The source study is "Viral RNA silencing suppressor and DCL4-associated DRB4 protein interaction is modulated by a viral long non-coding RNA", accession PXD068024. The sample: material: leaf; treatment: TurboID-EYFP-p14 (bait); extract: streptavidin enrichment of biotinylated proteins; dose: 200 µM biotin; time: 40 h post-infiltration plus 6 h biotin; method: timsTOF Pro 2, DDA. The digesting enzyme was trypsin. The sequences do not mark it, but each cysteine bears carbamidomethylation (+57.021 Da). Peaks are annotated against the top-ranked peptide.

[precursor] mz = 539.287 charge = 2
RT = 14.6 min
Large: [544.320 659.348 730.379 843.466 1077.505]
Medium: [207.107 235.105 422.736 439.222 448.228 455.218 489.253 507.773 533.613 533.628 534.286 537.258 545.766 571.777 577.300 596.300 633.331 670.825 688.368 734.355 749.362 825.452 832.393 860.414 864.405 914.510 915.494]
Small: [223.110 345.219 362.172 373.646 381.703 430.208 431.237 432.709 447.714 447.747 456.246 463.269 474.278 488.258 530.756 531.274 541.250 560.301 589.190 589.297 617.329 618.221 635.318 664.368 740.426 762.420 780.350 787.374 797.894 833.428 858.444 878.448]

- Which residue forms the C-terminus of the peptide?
  R, that is, arginine.

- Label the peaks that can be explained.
  730.38 y(7), 659.35 y(6), 843.47 y(8), 544.32 y(5), 235.11 b(2), 914.51 y(9), 825.45 y(8)-H2O, 345.22 y(3)

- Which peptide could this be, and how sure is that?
  YALADAQVAR
Conf.: almost certain, 99%

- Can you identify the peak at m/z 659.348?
  At m/z 659.348 the ion is y(6), which denotes the last 6 residues (DAQVAR), charge 1+.

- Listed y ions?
  y3, y5, y6, y7, y8 and y9.

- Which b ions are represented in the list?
  b2.

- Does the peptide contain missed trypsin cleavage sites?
  Zero.